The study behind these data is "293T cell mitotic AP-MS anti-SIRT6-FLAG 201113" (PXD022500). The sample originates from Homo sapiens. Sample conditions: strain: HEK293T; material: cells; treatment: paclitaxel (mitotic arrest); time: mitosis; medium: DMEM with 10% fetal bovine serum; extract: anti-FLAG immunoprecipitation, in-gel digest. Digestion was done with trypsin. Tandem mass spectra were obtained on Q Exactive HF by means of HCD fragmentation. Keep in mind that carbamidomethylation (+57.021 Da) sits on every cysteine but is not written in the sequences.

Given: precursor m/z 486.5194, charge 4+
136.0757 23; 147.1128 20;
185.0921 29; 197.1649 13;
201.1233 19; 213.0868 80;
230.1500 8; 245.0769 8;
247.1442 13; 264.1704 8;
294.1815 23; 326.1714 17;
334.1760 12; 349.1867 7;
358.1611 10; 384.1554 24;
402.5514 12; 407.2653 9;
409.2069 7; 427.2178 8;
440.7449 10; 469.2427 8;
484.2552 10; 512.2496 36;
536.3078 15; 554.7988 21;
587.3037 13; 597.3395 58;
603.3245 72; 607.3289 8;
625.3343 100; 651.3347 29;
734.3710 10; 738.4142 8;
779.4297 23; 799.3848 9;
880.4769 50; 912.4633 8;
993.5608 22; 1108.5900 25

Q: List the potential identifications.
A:
1) KYGYILPDITKDELFK	very strong

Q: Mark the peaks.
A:
* 625.3343 = b5
* 213.0868 = internal-PD
* 603.3245 = y10^2+
* 597.3395 = a5
* 880.4769 = y7
* 512.2496 = b4
* 651.3347 = y5
* 185.0921 = internal-PD-CO
* 1108.5900 = y9
* 384.1554 = internal-YGY
* 779.4297 = y6
* 136.0757 = imm. Y
* 294.1815 = y2
* 993.5608 = y8
* 554.7988 = y9^2+
* 147.1128 = y1
* 326.1714 = y5^2+
* 536.3078 = y4
* 334.1760 = internal-GYI
* 402.5514 = y10^3+
* 484.2552 = a4
* 358.1611 = internal-DEL
* 440.7449 = y7^2+
* 407.2653 = y3
* 738.4142 = b6
* 607.3289 = b5-H2O
* 427.2178 = internal-PDIT
* 245.0769 = internal-DE
* 230.1500 = internal-TK
* 264.1704 = a2
* 349.1867 = b3

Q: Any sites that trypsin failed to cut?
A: Missed sites: 2, after K1 and K11.

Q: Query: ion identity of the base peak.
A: The peak at m/z 625.3343 belongs to b5, i.e. the first 5 residues (KYGYI), charge 1+.